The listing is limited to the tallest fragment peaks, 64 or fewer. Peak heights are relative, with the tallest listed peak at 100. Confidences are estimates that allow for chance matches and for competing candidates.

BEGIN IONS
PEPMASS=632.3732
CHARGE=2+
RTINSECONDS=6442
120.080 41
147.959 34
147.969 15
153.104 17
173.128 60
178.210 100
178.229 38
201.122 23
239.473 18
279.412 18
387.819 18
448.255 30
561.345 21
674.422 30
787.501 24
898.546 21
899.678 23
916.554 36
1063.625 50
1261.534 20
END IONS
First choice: SLFEILILMGK - confident, 99%
Modified residues: none
Molecular formula: C60H102N12O15S
Theoretical neutral mass: 1262.7308 Da
Intensity explained: 53%
Cleavages seen: 6 of 10
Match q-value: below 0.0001
Protein match: 52 kDa repressor of the inhibitor of the protein kinase (THAP12, O43422)
Location: 168-178
Protein's organism: Homo sapiens
Observed mass: 1262.732 Da
Order taken from the database: S1-L2, L8-K11
Annotated peaks: 173.128: a2, 1063.625: y9, 120.080: Imm-F, 916.554: y8, 448.255: y4, 674.422: y6, 787.501: y7, 201.122: b2, 561.345: y5, 898.546: y8-H2O

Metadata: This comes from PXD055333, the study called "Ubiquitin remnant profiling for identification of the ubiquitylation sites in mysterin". The analysed material came from Homo sapiens. Sample details: strain: HEK293T; material: cells; genotype: mysterin RING finger mutant (H4014N) overexpression; extract: K-ε-GG ubiquitin remnant peptide enrichment. Cleavage enzyme: trypsin. The instrument was Orbitrap Fusion Lumos, and the fragmentation method was HCD.